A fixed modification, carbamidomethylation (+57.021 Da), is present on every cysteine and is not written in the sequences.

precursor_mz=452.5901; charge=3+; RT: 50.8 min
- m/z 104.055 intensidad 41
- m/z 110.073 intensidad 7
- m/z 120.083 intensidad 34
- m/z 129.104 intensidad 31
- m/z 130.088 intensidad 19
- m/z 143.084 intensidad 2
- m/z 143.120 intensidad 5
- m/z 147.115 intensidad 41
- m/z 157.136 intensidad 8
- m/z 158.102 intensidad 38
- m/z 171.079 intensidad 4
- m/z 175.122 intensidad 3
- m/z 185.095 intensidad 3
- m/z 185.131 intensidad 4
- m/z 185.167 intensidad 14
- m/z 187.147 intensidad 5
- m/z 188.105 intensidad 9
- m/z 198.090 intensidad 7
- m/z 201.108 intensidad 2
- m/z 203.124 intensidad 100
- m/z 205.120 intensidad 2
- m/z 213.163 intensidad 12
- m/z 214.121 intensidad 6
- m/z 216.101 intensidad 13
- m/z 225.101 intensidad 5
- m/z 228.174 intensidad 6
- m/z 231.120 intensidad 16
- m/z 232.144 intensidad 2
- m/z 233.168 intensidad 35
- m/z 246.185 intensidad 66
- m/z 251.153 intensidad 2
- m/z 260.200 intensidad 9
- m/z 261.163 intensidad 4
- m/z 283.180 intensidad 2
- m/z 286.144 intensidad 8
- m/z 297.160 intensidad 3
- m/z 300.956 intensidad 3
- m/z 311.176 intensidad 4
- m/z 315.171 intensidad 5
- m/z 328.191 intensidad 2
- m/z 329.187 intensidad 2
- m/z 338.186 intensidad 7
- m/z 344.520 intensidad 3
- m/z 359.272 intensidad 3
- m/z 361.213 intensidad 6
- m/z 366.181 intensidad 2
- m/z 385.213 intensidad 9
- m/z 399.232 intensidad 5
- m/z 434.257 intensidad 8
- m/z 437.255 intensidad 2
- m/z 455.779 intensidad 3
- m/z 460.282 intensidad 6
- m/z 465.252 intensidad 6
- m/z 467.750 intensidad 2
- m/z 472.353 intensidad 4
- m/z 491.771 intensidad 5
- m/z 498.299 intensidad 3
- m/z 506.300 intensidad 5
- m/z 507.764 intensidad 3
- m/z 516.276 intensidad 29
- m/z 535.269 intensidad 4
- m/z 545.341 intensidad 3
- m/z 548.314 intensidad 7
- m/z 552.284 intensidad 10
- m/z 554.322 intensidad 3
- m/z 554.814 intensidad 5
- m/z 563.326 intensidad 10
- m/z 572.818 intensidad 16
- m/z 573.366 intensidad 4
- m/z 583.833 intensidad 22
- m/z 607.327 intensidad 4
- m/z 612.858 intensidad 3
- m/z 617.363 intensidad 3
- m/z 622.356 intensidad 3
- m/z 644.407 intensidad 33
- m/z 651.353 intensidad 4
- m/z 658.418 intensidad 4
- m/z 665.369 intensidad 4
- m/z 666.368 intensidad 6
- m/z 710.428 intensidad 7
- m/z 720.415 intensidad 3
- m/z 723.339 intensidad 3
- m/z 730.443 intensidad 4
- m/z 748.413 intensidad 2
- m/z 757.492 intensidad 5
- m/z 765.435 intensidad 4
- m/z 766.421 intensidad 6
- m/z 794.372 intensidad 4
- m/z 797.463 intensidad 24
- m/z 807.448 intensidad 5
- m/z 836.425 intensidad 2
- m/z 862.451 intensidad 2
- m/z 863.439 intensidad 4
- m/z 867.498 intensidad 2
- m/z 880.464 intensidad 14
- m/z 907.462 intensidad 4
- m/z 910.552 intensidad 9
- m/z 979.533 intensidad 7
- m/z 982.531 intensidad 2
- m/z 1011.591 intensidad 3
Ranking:
  MVNTISHLVDVK	confident, 99%
Molecular formula: C59H102N16O18S
Monoisotopic mass: 1354.7279 Da
Error: +15.2 ppm
Matched intensity: 47%
Backbone bonds with an ion: 11 of 11
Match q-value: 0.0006
Protein: Large ribosomal subunit protein uL30 (rpmD, A0A2R7ZU34)
Precursor neutral mass: 1354.748 Da
Annotation: a2 (203.124) | y2 (246.185) | imm(M) (104.055) | y1 (147.115) | y1-H2O (129.104) | y7 (797.463) | y1-NH3 (130.088) | b2 (231.120) | y10++ (563.326) | y8 (910.552) | imm(H) (110.073) | internal ISH (338.186) | y6 (710.428) | y3 (361.213) | y4 (460.282) | y2-H2O (228.174) | internal HLVD (465.252) | internal VNT (315.171) | y7++ (399.232) | y9++ (506.300) | y10-NH3++ (554.814) | internal NTI-H2O (311.176) | y5 (573.366) | y9 (1011.591) | internal VNT-H2O (297.160) | y10-H2O++ (554.322) | y11++ (612.858) | y8++ (455.779) | internal NTI (329.187) | internal SHLV (437.255) | internal LVD (328.191)

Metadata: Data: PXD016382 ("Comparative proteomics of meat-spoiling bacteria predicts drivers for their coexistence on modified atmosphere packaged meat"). Sample conditions: material: bacterial cells; medium: meat simulation medium; time: exponential growth phase. enzyme=trypsin. Acquisition: HCD on Q Exactive HF-X.